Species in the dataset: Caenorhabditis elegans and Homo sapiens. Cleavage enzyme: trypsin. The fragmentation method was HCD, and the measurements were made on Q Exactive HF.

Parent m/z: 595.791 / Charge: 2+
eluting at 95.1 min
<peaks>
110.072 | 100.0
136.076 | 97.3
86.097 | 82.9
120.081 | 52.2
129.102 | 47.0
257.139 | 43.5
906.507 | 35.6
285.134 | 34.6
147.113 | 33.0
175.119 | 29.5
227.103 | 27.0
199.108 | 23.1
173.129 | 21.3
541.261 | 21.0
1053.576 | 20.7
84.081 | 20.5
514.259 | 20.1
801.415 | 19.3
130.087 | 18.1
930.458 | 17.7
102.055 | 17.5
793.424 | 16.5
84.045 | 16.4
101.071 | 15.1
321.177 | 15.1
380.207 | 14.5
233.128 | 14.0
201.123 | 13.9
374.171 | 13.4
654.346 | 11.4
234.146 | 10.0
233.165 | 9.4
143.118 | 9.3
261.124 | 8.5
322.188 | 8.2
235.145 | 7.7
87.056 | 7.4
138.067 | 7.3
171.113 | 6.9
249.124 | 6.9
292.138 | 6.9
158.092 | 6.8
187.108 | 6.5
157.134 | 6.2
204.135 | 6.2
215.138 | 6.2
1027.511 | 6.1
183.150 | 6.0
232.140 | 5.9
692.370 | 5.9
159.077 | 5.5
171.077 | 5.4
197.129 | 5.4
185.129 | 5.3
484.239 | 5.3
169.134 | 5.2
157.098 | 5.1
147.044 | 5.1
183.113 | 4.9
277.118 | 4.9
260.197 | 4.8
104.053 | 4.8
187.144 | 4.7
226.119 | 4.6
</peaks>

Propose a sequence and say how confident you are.
1) YPEFLGYSSK [99%]

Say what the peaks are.
147.113 = y1; 234.146 = y2; 321.177 = y3; 484.239 = y4; 541.261 = y5; 654.346 = y6; 801.415 = y7; 930.458 = y8; 1027.511 = y9; 514.259 = y9²⁺; 261.124 = b2; 129.102 = y1-H2O; 130.087 = y1-NH3; 233.128 = a2; 374.171 = int. PEF; 84.045 = immonium E-H2O; 84.081 = immonium K-NH3; 86.097 = immonium L/I; 102.055 = immonium E; 120.081 = immonium F; 136.076 = immonium Y
Probable co-eluting peptide: HFITFEQLR, 2+, precursor 595.82. Ions: 175.119 = y1; 285.134 = b2; 692.370 = y5; 793.424 = y6; 906.507 = y7; 1053.576 = y8